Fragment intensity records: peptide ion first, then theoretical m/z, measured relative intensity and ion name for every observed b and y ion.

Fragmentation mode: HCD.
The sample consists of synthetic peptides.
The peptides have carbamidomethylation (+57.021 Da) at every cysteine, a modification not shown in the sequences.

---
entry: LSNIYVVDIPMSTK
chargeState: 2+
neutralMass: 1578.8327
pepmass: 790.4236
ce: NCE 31
moz: [147.113, 201.123, 248.160, 315.166, 335.193, 428.250, 466.233, 563.286, 591.314, 676.370, 690.382, 791.397, 890.465, 989.534, 1152.597, 1265.681]
RelativeIntensity: [3, 7, 3, 44, 10, 10, 3, 100, 5, 27, 3, 20, 37, 36, 57, 5]
ann: ["y1", "b2", "y2", "b3", "y3", "b4", "y4", "y5", "b5", "y6", "b6", "y7", "y8", "y9", "y10", "y11"]

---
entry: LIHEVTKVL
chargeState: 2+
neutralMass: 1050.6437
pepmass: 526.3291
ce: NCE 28
moz: [132.102, 227.175, 231.170, 359.265, 364.234, 411.248, 413.245, 460.313, 460.782, 469.787, 493.277, 559.381, 592.345, 688.424, 693.393, 821.488, 825.483, 920.556]
RelativeIntensity: [17, 5, 29, 3, 16, 17, 100, 4, 61, 14, 8, 6, 13, 16, 15, 17, 16, 3]
ann: ["y1", "b2", "y2", "y3", "b3", "b7^2", "y7^2", "y4", "b8^2", "y8^2", "b4", "y5", "b5", "y6", "b6", "b7", "y7", "b8"]

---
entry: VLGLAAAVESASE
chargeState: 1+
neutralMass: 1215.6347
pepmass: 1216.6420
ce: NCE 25
moz: [235.092, 270.181, 383.265, 393.162, 454.302, 522.204, 525.340, 596.377, 621.273, 692.310, 695.445, 763.347, 824.488, 834.384, 911.520, 947.468, 982.557, 1004.490, 1069.589]
RelativeIntensity: [1, 3, 5, 3, 15, 5, 36, 100, 10, 10, 72, 10, 46, 6, 22, 2, 16, 5, 10]
ann: ["y2", "b3", "b4", "y4", "b5", "y5", "b6", "b7", "y6", "y7", "b8", "y8", "b9", "y9", "b10", "y10", "b11", "y11", "b12"]

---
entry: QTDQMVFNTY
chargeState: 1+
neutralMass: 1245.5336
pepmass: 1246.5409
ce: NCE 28
moz: [230.114, 283.129, 345.140, 397.172, 473.199, 544.240, 604.240, 643.309, 703.308, 774.349, 850.376, 902.408, 964.419, 1065.467]
RelativeIntensity: [7, 4, 48, 7, 50, 11, 98, 5, 100, 7, 38, 7, 20, 18]
ann: ["b2", "y2", "b3", "y3", "b4", "y4", "b5", "y5", "b6", "y6", "b7", "y7", "b8", "b9"]

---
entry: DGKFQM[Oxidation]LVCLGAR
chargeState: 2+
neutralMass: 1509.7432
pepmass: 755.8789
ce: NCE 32
moz: [175.119, 301.151, 303.178, 416.262, 448.219, 576.292, 669.855, 675.361, 698.365, 788.445, 836.397, 935.466, 1063.539, 1210.607]
RelativeIntensity: [37, 41, 41, 24, 90, 100, 37, 86, 56, 86, 8, 81, 69, 65]
ann: ["y1", "b3", "y3", "y4", "b4", "y5", "y11^2", "y6", "y12^2", "y7", "b7", "b8", "y9", "y10"]

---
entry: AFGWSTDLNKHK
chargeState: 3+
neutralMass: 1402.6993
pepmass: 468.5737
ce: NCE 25
moz: [147.113, 219.113, 276.134, 284.172, 428.238, 471.754, 526.310, 564.793, 593.304, 639.394, 666.838, 754.421, 855.468, 942.500]
RelativeIntensity: [2, 13, 2, 3, 1, 12, 1, 9, 100, 2, 12, 2, 2, 6]
ann: ["y1", "b2", "b3", "y2", "y7^2", "y8^2", "y4", "y9^2", "y10^2", "y5", "y11^2", "y6", "y7", "y8"]

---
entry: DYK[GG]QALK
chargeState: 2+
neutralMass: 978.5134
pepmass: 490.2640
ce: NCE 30
moz: [147.113, 260.197, 279.098, 331.234, 432.751, 459.293, 521.235, 701.430]
RelativeIntensity: [100, 42, 47, 55, 32, 39, 17, 89]
ann: ["y1", "y2", "b2", "y3", "y6^2", "y4", "b3", "y5"]

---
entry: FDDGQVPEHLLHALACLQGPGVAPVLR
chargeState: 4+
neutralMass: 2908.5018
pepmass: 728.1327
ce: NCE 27
moz: [175.119, 242.666, 263.103, 278.184, 288.203, 378.130, 387.271, 404.756, 433.266, 435.151, 484.324, 497.296, 548.611, 555.361, 563.210, 601.954, 639.649, 654.430, 662.278, 682.335, 694.833, 701.342, 711.451, 730.352, 752.700, 786.894, 808.504, 822.412, 865.525, 883.143, 902.428, 958.970, 993.584, 1022.999, 1051.510, 1128.547, 1178.081, 1213.600, 1251.600, 1388.659]
RelativeIntensity: [4, 11, 11, 4, 2, 3, 2, 100, 30, 2, 60, 4, 3, 78, 6, 15, 4, 20, 12, 13, 2, 14, 36, 8, 2, 12, 67, 20, 81, 2, 68, 40, 5, 46, 55, 9, 2, 2, 3, 2]
ann: ["y1", "y4^2", "b2", "y5^2", "y2", "b3", "y3", "y8^2", "y9^2", "b4", "y4", "y10^2", "b15^3", "y5", "b5", "b16^3", "b17^3", "y6", "b6", "b18^3", "b12^2", "b19^3", "y7", "b13^2", "b21^3", "b14^2", "y8", "b15^2", "y9", "y25^3", "b16^2", "b17^2", "y10", "b18^2", "b19^2", "b21^2", "b22^2", "b23^2", "b11", "b12"]

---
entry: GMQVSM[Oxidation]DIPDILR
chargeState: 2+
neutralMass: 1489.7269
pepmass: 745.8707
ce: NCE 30
moz: [175.119, 189.069, 288.203, 317.128, 401.287, 416.196, 503.228, 516.314, 538.276, 587.810, 613.367, 650.264, 651.840, 726.451, 765.291, 841.478, 878.375, 988.513, 1075.545, 1174.614, 1302.672]
RelativeIntensity: [8, 19, 9, 75, 15, 13, 3, 4, 2, 1, 100, 2, 4, 25, 3, 23, 5, 17, 75, 26, 2]
ann: ["y1", "b2", "y2", "b3", "y3", "b4", "b5", "y4", "y9^2", "y10^2", "y5", "b6", "y11^2", "y6", "b7", "y7", "b8", "y8", "y9", "y10", "y11"]

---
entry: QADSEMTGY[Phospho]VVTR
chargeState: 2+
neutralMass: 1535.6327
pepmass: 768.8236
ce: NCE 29
moz: [175.119, 200.103, 276.167, 315.130, 375.235, 402.162, 438.205, 474.303, 503.725, 531.205, 568.246, 662.245, 717.333, 763.293, 774.355, 875.402, 1006.443, 1135.485, 1222.517, 1337.544, 1408.581]
RelativeIntensity: [10, 14, 13, 10, 11, 3, 3, 13, 5, 7, 1, 2, 10, 1, 74, 100, 72, 15, 23, 28, 5]
ann: ["y1", "b2", "y2", "b3", "y3", "b4", "y7^2", "y4", "y8^2", "b5", "y9^2", "b6", "y5", "b7", "y6", "y7", "y8", "y9", "y10", "y11", "y12"]

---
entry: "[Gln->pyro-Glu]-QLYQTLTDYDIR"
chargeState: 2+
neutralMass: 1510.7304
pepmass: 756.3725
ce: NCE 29
moz: [175.119, 225.123, 288.203, 388.187, 403.230, 516.245, 562.783, 566.293, 617.293, 681.320, 730.377, 782.368, 831.425, 895.452, 996.500, 1124.558]
RelativeIntensity: [13, 1, 55, 17, 12, 11, 2, 25, 30, 33, 1, 100, 3, 50, 63, 7]
ann: ["y1", "b2", "y2", "b3", "y3", "b4", "y9^2", "y4", "b5", "y5", "b6", "y6", "b7", "y7", "y8", "y9"]

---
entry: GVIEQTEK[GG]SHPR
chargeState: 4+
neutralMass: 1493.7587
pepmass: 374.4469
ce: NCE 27
moz: [157.097, 175.119, 205.119, 248.635, 270.181, 272.172, 323.502, 366.188, 369.704, 399.224, 409.231, 434.225, 440.890, 446.897, 484.749, 496.263, 548.778, 613.300, 738.401, 867.443, 968.491]
RelativeIntensity: [31, 11, 2, 3, 5, 100, 2, 1, 21, 3, 27, 14, 2, 6, 62, 51, 27, 51, 21, 16, 18]
ann: ["b2", "y1", "y3^2", "y4^2", "b3", "y2", "y7^3", "y8^3", "y5^2", "b4", "y3", "y6^2", "b11^3", "y10^3", "y7^2", "y4", "y8^2", "y9^2", "y5", "y6", "y7"]